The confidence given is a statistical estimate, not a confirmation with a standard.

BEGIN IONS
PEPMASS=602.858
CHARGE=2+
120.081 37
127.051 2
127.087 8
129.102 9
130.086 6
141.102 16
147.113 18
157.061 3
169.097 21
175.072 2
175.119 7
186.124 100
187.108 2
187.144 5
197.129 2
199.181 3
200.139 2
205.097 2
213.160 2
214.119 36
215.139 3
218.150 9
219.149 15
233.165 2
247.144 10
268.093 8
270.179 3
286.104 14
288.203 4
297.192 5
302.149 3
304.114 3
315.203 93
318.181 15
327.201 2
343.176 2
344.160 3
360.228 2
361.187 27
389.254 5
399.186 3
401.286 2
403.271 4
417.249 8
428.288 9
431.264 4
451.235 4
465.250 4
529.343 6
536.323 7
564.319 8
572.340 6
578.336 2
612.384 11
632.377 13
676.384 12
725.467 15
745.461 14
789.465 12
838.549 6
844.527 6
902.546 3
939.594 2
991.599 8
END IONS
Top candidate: NVFVLGFIPAK [99%]
PTMs: none; Formula: C60H93N13O13; Calculated monoisotopic mass: 1203.7016 Da; Intensity explained: 73%; Cleavages seen: 8 of 10; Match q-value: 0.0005
Marked peaks:
  120.081 Imm-F
  129.102 y1-H2O
  130.086 y1-NH3
  141.102 int. PA-CO
  147.113 y1
  169.097 int. PA
  186.124 a2
  200.139 y2-H2O
  205.097 int. GF
  213.160 int. VL
  214.119 b2
  218.150 y2
  219.149 int. VF-CO
  247.144 int. VF
  270.179 int. VLG
  297.192 y3-H2O
  315.203 y3
  318.181 int. LGF
  343.176 b3-H2O
  344.160 b3-NH3
  360.228 int. FVL
  361.187 b3
  417.249 int. FVLG
  428.288 y4
  431.264 int. LGFI
  632.377 y6
  745.461 y7
  844.527 y8
  991.599 y9

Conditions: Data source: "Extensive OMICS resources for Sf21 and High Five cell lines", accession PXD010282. Species listed for the study: Spodoptera frugiperda and Trichoplusia ni. Conditions of this sample: strain: Sf21; material: cells; extract: tryptic peptides, high pH reversed-phase prefractionated; method: MaxQuant Andromeda peak list, HCD FTMS. The protease here was trypsin. The peak lists were processed by MaxQuant, which moves fragments of known charge to their 1+ m/z.